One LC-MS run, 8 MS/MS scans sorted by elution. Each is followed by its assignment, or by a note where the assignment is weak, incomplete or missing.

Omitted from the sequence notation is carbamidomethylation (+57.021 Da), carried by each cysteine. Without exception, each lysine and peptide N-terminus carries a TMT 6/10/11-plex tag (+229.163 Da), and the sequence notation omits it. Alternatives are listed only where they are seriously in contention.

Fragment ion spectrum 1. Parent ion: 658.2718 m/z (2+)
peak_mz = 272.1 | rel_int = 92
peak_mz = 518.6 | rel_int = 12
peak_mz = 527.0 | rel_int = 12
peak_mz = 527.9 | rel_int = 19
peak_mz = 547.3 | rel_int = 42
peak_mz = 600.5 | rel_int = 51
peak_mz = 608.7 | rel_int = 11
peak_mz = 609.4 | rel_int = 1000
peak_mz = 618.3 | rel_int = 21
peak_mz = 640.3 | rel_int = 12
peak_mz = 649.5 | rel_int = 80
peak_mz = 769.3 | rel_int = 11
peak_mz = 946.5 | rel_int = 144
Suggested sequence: DSDESNS[+79.9663]PR (confidence 0.80) / DSDES[+79.9663]NSPR (confidence 0.10)
The site of the modification is ambiguous.
Source protein: High affinity cAMP-specific and IBMX-insensitive 3',5'-cyclic phosphodiesterase 8B (Pde8b, E9Q4S1) | Position in protein: 19-27 | Species: Mus musculus
Matched peaks under the best match: y2 at 272.1, b3 at 547.3, precursor-H3PO4^2+ at 609.4, precursor-H2O^2+ at 649.5, b7-H3PO4 at 946.5

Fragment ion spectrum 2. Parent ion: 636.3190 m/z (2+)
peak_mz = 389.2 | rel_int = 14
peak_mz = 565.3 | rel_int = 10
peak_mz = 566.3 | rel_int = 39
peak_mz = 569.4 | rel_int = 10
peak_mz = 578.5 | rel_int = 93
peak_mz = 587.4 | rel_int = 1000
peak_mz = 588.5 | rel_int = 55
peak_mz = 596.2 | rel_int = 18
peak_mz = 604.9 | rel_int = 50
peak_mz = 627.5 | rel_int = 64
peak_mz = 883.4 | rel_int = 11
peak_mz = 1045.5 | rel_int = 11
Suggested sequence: RGS[+79.9663]SGETLR (confidence 0.30) / RGSS[+79.9663]GETLR (confidence 0.30) / other (confidence 0.40)
The site of the modification is ambiguous.
Matched peaks under the best match: y3 at 389.2, precursor-H3PO4^2+ at 587.4, precursor-H2O^2+ at 627.5, b6 at 883.4

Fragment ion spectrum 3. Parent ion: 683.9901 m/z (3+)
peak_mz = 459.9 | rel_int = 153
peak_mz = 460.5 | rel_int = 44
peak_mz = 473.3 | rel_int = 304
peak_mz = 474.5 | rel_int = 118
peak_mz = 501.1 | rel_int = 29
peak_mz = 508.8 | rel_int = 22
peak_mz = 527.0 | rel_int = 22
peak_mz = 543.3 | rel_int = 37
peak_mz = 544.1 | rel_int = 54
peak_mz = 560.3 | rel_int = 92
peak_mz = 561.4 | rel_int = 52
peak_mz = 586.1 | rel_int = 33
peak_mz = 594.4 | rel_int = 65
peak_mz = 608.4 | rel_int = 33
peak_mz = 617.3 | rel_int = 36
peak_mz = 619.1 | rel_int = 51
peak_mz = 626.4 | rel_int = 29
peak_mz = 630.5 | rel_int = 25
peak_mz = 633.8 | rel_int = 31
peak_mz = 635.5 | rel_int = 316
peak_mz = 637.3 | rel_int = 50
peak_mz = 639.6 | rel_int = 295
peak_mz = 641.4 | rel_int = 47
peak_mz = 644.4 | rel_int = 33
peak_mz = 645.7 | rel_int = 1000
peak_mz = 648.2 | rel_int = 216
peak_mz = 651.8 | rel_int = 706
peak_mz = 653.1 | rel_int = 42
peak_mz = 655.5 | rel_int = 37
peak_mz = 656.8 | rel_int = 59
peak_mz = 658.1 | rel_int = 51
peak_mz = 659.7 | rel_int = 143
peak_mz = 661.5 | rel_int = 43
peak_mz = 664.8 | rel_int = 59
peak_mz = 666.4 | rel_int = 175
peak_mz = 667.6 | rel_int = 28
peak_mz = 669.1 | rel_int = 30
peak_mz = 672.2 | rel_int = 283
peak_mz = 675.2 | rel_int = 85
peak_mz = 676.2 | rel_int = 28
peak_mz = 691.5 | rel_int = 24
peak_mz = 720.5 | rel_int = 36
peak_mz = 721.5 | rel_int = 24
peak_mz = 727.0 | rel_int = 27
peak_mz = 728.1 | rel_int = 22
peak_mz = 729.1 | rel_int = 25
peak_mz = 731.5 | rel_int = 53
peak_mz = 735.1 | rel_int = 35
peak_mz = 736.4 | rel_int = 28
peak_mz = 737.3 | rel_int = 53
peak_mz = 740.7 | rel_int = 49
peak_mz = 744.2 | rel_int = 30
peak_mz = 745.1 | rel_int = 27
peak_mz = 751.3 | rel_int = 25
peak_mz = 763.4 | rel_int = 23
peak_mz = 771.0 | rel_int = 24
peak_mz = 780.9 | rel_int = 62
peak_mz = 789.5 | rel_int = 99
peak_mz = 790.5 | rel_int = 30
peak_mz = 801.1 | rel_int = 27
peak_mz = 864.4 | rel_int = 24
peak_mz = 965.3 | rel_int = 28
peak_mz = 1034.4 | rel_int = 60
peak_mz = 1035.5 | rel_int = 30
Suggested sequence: GSASSGSTTS[+79.9663]PTCSPK (confidence 0.75) / GSASSGSTTSPT[+79.9663]CSPK (confidence 0.10) / GSASSGSTT[+79.9663]SPTCSPK (confidence 0.10)
The site of the modification is ambiguous.
Source protein: Sterile alpha motif domain-containing protein 14 (Samd14, Q8K070) | Position in protein: 247-262 | Species: Mus musculus
Matched peaks under the best match: y6^2+ at 459.9, y2 at 473.3, y2 isotope at 474.5, y3 at 560.3, y9-H2O^2+ at 635.5, a6 at 648.2, precursor-H3PO4^3+ at 651.8, b7 at 763.4, b14^2+ at 789.5, b8 at 864.4, b9 at 965.3, b10-H3PO4 at 1034.4, b10-H3PO4 isotope at 1035.5

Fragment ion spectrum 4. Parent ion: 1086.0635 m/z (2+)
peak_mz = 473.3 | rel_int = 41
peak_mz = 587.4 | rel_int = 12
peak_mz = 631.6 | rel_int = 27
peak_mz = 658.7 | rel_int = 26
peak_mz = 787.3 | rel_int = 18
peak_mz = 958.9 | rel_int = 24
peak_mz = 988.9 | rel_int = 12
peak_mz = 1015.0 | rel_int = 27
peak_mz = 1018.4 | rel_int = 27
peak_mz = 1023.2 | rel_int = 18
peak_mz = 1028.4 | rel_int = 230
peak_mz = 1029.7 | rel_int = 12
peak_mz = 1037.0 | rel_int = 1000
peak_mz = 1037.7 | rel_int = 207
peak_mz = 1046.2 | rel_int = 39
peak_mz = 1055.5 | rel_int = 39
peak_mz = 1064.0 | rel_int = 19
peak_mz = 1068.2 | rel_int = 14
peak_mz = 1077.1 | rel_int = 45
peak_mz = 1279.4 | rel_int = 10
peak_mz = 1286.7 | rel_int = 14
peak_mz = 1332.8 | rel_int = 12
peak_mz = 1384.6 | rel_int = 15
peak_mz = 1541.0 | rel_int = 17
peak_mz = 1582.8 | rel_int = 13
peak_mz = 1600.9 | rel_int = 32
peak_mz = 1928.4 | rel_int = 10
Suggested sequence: KAEGAGT[+79.9663]EEEGTPK (confidence 0.90)
Matched intensity: 64% | Source protein: Brain acid soluble protein 1 (Basp1, Q91XV3) | Position in protein: 25-38 | Species: Mus musculus | Residues whose order the peaks leave open: E3-T7, G11-T12, P13-K14
Matched peaks: y2 at 473.3, b1 at 587.4, y4 at 631.6, b2 at 658.7, y7 at 1018.4, precursor-H3PO4^2+ at 1037.0, b7-H3PO4 at 1055.5, precursor-H2O^2+ at 1077.1, y11-H3PO4 at 1286.7, b12-H3PO4 at 1600.9

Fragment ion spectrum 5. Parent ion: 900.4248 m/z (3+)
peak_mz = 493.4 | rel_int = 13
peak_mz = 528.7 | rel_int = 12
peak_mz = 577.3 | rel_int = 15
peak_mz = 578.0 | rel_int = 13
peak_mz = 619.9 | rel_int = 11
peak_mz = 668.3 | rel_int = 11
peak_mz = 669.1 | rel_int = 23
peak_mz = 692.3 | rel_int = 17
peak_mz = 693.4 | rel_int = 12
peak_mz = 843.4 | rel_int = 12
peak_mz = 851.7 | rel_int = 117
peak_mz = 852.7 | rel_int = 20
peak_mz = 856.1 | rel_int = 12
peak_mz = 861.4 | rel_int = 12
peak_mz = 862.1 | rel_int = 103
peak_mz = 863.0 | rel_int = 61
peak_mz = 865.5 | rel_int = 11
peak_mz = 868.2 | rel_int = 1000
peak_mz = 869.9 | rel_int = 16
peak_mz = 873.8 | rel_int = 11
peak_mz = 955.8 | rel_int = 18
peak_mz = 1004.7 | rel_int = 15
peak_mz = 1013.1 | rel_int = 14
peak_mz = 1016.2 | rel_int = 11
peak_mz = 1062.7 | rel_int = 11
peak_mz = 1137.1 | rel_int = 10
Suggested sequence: TARPNSEAPLSGS[+79.9663]EDADDSNK (confidence 0.45) / TARPNSEAPLS[+79.9663]GSEDADDSNK (confidence 0.40) / other (confidence 0.15)
The site of the modification is ambiguous.
Source protein: Eukaryotic translation initiation factor 5B (Eif5b, Q05D44) | Position in protein: 127-147 | Species: Mus musculus
Matched peaks under the best match: b15-H3PO4^2+ at 862.1, precursor-H3PO4^3+ at 868.2

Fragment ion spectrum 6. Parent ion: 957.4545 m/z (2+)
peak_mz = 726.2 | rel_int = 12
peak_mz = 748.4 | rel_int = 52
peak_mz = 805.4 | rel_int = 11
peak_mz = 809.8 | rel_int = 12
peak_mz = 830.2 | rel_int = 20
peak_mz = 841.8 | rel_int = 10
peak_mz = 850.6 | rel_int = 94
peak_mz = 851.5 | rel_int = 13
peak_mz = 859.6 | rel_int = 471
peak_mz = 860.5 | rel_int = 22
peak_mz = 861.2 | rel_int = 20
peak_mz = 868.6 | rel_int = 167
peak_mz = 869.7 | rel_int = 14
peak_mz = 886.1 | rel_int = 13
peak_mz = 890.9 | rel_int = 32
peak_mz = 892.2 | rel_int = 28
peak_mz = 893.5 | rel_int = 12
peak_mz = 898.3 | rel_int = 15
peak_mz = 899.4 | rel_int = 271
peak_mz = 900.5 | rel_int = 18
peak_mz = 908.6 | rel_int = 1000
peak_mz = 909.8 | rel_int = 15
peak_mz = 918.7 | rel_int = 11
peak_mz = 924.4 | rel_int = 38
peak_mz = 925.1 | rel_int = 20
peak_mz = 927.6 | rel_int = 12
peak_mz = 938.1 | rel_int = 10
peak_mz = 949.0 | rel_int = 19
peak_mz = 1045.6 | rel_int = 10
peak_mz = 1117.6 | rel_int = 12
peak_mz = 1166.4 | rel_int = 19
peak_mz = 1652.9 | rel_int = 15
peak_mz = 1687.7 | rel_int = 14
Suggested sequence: S[+79.9663]SS[+79.9663]VTSIDKESR (confidence 0.10) / SS[+79.9663]S[+79.9663]VTSIDKESR (confidence 0.10) / S[+79.9663]S[+79.9663]SVTSIDKESR (confidence 0.10) / S[+79.9663]SSVTS[+79.9663]IDKESR (confidence 0.10) / other (confidence 0.60)
The site of the modification is ambiguous.
Matched peaks under the best match: y4 at 748.4, precursor-H3PO4^2+ at 908.6

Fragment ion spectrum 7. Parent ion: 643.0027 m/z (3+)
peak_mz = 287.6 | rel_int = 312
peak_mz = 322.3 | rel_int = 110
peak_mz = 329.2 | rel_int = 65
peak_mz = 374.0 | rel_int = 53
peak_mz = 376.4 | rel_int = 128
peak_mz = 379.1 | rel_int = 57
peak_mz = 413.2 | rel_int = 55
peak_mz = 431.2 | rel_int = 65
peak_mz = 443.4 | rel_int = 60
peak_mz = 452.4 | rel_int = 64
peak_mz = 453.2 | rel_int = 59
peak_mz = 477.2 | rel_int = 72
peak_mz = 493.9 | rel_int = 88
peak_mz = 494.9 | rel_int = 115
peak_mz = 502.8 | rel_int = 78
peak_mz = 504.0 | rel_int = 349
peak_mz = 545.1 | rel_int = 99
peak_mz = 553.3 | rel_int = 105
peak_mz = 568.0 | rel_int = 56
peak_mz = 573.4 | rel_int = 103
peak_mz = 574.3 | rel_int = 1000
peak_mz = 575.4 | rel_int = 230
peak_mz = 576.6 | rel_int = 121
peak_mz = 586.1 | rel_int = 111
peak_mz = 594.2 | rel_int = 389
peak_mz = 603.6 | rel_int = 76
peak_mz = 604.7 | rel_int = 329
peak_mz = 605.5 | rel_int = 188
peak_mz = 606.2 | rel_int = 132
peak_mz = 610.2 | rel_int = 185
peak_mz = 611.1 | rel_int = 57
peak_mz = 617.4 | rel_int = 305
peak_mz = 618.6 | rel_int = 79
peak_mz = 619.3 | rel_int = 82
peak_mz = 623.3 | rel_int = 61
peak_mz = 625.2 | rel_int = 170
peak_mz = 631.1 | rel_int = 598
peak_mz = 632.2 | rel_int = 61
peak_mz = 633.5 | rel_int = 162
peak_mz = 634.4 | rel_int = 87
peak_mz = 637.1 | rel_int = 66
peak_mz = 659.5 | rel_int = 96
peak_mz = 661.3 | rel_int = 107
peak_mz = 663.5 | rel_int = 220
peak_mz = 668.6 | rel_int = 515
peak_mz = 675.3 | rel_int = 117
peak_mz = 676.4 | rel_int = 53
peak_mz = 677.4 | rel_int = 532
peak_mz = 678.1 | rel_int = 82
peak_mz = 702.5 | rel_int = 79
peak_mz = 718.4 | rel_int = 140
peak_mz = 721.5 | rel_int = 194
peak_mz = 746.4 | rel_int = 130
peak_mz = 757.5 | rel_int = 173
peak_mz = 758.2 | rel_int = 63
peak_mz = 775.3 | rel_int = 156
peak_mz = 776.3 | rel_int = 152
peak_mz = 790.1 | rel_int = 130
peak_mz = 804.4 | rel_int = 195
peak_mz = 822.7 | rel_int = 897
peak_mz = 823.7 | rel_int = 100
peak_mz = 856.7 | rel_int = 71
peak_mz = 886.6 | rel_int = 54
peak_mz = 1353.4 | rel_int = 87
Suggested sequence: GGS[+79.9663]PLTTTQGGSPTK (confidence 0.98)
Matched intensity: 51% | Source protein: Catenin delta-2 (Ctnnd2, O35927) | Position in protein: 262-276 | Species: Mus musculus | Residues whose order the peaks leave open: G1-L5
Matched peaks: y1 at 376.4, y7-H2O^2+ at 443.4, y7^2+ at 452.4, y2 at 477.2, y8-H2O^2+ at 493.9, y8^2+ at 502.8, b8-H2O^2+ at 504.0, y9^2+ at 553.3, b9-H2O^2+ at 568.0, y3 at 574.3, y3 isotope at 575.4, b9^2+ at 576.6, b5-H3PO4 at 623.3, precursor-H2O^3+ at 637.1, y4 at 661.3, b12-H2O^2+ at 668.6, b12^2+ at 677.4, y5 at 718.4, b5 at 721.5, y6-H2O at 757.5, y6 at 775.3, b6-H2O at 804.4, b6 at 822.7, b6 isotope at 823.7, y7-NH3 at 886.6

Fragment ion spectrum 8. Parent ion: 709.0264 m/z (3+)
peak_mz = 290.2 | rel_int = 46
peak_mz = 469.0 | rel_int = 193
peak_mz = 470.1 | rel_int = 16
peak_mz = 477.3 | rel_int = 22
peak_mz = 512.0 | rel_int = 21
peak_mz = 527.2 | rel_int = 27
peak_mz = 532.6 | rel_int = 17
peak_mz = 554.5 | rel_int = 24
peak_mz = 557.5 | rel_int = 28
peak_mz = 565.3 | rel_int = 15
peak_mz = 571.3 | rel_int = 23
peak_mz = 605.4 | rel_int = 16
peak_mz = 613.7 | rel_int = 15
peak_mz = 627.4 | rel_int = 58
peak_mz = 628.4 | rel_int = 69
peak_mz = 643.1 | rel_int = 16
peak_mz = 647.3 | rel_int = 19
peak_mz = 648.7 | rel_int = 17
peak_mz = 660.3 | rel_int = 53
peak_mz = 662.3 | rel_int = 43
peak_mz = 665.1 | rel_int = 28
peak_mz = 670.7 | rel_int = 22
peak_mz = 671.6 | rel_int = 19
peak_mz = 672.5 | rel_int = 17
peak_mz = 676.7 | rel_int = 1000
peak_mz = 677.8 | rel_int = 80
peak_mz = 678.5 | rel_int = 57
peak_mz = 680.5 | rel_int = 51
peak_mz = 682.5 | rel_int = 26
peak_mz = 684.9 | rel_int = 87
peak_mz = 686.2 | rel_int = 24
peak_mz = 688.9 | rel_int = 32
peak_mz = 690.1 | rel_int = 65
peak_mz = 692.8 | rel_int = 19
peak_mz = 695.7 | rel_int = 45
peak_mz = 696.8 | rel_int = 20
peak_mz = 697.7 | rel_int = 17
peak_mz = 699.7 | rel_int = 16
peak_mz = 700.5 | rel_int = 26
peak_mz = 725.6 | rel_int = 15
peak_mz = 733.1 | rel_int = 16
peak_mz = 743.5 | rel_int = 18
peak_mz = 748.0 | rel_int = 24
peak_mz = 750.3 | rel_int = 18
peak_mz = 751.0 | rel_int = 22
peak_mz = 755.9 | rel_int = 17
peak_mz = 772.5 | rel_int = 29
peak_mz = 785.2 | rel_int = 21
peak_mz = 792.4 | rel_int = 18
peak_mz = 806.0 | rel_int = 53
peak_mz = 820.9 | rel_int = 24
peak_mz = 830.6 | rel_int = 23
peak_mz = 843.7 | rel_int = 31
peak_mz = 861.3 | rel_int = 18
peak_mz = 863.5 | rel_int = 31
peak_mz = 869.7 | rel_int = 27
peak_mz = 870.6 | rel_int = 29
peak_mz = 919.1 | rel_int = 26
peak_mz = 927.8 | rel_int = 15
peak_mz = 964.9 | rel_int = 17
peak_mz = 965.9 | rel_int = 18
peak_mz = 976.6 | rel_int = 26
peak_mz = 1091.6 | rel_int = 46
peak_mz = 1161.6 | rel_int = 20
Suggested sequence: VQVAPLQGS[+79.9663]PPLSHDDR (confidence 0.90)
Matched intensity: 46% | Source protein: Tight junction protein 2 (Tjp2, Q9Z0U1) | Position in protein: 99-115 | Species: Mus musculus | Residues whose order the peaks leave open: V1-A4, P5-G8, P10-D15, D16-R17
Matched peaks: y2 at 290.2, y8^2+ at 469.0, b8^2+ at 512.0, b4 at 627.4, precursor-H3PO4^3+ at 676.7, b15-H3PO4^2+ at 869.7, b9-H3PO4 at 1091.6

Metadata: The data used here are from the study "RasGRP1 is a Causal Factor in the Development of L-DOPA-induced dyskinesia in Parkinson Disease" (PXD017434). The specimen is from Mus musculus. Striatum lysed in RIPA, acetone precipitated, reduced/alkylated, trypsin digested, TMT labelled and pooled; phosphopeptides enriched with Fe-NTA; nanoLC on PepMap C18 (240 min gradient), Orbitrap Fusion SPS-MS3. Sample conditions: material: striatum; treatment: L-DOPA; extract: phosphopeptide enrichment (Fe-NTA). The peptides come from proteins digested with trypsin. How were the spectra acquired? On Orbitrap Fusion, using CID. Fragment masses are of low resolution, good to about 0.5 m/z.